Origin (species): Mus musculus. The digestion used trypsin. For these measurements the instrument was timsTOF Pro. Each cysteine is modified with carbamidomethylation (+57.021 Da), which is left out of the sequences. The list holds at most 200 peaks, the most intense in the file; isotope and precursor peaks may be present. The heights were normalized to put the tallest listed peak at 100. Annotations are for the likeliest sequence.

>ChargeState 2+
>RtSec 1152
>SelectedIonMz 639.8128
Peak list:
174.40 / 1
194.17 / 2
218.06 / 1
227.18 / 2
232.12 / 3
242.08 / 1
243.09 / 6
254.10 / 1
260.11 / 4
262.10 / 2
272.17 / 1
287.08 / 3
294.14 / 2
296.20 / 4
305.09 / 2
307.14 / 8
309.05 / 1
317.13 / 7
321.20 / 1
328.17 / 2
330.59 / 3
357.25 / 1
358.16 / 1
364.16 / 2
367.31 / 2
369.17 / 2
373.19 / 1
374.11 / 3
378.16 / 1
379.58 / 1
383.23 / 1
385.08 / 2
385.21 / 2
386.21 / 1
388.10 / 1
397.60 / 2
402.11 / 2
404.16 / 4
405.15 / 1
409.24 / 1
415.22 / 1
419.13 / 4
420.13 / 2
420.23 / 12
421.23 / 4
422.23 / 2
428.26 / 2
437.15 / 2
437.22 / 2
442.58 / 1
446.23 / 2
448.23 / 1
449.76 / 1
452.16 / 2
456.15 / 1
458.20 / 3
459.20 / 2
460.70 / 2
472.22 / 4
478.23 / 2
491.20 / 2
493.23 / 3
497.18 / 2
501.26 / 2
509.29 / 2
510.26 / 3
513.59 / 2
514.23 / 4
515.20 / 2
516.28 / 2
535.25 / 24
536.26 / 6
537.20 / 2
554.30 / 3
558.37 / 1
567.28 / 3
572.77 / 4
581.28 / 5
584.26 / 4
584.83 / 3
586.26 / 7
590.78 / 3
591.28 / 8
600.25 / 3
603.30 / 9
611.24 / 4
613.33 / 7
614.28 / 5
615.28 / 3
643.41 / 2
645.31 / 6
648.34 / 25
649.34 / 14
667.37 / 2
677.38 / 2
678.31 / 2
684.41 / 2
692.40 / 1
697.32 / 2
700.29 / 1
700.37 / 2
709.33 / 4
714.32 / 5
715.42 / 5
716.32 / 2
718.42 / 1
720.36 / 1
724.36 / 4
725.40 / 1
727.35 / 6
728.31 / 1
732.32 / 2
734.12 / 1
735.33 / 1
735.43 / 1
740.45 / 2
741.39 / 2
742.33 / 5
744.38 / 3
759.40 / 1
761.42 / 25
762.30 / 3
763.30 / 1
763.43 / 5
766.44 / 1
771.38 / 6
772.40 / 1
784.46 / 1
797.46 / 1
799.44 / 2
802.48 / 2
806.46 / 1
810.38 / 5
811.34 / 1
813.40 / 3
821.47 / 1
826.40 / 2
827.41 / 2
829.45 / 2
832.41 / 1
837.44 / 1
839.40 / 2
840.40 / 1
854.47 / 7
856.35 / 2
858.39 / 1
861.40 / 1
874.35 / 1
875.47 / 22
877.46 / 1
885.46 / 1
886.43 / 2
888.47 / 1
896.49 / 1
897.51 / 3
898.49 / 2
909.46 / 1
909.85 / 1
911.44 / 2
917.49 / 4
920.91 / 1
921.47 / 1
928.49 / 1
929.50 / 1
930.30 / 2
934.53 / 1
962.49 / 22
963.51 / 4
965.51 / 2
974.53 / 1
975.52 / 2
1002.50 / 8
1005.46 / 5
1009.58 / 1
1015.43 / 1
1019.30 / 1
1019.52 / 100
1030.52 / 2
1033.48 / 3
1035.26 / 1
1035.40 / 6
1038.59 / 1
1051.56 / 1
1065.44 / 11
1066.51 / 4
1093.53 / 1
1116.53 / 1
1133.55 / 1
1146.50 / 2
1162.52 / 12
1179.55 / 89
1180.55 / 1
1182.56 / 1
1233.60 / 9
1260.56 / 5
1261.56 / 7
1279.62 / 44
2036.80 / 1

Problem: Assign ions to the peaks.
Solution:
- internal CG, 218.06
- a2, 232.12
- b2, 260.11
- y2, 307.14
- b3, 317.13
- b4, 404.16
- internal CGSN, 419.13
- y3, 420.23
- y3 13C, 421.23
- y3 13C2, 422.23
- y9-H2O++, 501.26
- y9++, 510.26
- y4, 535.25
- y4 13C, 536.26
- y10-H2O++, 581.28
- y5, 648.34
- y5 13C, 649.34
- b7-NH3, 727.35
- b7, 744.38
- y6, 761.42
- y7, 875.47
- y8, 962.49
- y9-NH3, 1002.50
- y9, 1019.52
- y10-NH3, 1162.52
- y10, 1179.55
- y10 13C, 1180.55

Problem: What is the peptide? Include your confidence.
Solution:
1. VCGSNLLS[Formyl]ICK 90%

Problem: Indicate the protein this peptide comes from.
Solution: Myelin proteolipid protein (Plp1, P60202), residues 219 to 229.